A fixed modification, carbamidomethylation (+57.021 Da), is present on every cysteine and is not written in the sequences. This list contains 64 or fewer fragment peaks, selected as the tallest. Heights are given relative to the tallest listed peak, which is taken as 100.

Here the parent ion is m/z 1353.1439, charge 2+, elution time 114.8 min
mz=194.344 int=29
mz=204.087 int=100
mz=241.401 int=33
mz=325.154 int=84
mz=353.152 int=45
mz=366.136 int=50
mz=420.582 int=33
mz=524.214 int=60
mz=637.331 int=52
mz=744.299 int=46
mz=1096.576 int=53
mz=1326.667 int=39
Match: (+26.02)-YYGGGYGSTQATFMVFQALAQYQK
Match confidence: 0.40
Assignments: 325.154 -> a2, 353.152 -> b2, 524.214 -> b5, 637.331 -> y5, 744.299 -> b7, 1096.576 -> y9

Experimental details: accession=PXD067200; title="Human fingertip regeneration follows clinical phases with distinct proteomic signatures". In terms of species, the sample is from Homo sapiens. The sample: material: wound fluid; clinical group: fingertip amputation wound; treatment: silicone finger cap. The peptides result from digestion with trypsin. The mass spectrometer was Q Exactive HF.